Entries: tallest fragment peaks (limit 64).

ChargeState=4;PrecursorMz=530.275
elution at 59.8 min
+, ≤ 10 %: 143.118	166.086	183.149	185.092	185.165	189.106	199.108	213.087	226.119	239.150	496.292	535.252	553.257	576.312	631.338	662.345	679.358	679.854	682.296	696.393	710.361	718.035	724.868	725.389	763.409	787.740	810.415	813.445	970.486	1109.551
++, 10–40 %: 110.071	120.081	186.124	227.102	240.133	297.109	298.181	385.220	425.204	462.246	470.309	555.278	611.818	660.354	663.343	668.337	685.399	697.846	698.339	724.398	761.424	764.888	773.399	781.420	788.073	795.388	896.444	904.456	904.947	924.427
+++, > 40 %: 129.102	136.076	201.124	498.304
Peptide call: DLRLPEGDLGKEIEQKYD (confidence 0.99)
Modified residues: none
Calculated mass: 2117.0641 Da
Share of listed intensity explained: 49%
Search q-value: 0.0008
Stretches of unproven order: D1-R3, G10-K11, Y17-D18
Fragment matches: b4 498.304, a2 201.124, immonium Y 136.076, b3 385.220, y9 2+ 555.278, b8 896.444, a4 470.309, GK internal 186.124, y12 2+ 697.846, y2 297.109, b6 724.398, y10 2+ 611.818, y3 425.204, b5 2+ 298.181, b7 781.420, y7 924.427, PE internal 227.102, y6 795.388, PE-CO internal 199.108, y4 553.257, y5 682.296, b12 2+ 662.345, b7-H2O 763.409, y9 1109.551, y4-H2O 535.252

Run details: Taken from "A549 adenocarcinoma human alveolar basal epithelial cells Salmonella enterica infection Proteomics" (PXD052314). Organisms in this study: Escherichia coli and Homo sapiens. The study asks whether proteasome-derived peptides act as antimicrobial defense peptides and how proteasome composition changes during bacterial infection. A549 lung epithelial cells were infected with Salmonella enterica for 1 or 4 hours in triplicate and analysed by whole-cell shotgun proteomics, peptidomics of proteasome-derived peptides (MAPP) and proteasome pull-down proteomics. Sample conditions: strain: A549; material: cells. Note that the peptides were measured with no protease digestion. Precursors were fragmented using HCD; instrument: Orbitrap Exploris 480.